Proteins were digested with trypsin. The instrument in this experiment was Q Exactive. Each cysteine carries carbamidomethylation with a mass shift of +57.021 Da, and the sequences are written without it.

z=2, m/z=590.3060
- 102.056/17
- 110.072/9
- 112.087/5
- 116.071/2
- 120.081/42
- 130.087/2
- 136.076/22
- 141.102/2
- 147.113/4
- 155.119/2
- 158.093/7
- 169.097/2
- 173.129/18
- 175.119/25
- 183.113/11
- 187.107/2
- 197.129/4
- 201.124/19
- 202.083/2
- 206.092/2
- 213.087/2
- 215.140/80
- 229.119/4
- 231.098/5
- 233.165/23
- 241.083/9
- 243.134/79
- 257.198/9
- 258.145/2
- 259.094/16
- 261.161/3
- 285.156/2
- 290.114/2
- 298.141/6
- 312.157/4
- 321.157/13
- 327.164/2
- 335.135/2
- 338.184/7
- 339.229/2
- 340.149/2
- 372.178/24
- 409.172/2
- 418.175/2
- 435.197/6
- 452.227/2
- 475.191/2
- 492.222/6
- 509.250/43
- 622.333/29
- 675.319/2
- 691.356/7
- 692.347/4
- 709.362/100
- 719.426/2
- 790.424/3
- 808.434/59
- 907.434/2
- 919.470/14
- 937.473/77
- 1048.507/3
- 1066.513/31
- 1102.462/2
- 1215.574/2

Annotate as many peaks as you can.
{"175.119": "y1", "338.184": "y2", "452.227": "y3", "509.250": "y4", "622.333": "y5", "709.362": "y6", "808.434": "y7", "937.473": "y8", "1066.513": "y9", "243.134": "b2", "372.178": "b3", "158.093": "y1-NH3", "321.157": "y2-NH3", "435.197": "y3-NH3", "492.222": "y4-NH3", "691.356": "y6-H2O", "790.424": "y7-H2O", "919.470": "y8-H2O", "1048.507": "y9-H2O", "215.140": "a2", "169.097": "int VS-H2O", "173.129": "int SL-CO", "183.113": "int SL-H2O", "187.107": "int VS", "201.124": "int SL", "229.119": "int EV", "231.098": "int EE-CO", "241.083": "int EE-H2O", "258.145": "int SLG", "259.094": "int EE", "285.156": "int LGN", "335.135": "int GNY", "102.056": "E immonium", "112.087": "R-NH3 immonium", "136.076": "Y immonium"}

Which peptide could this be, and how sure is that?
IEEVSLGNYR
Confidence: high, 99%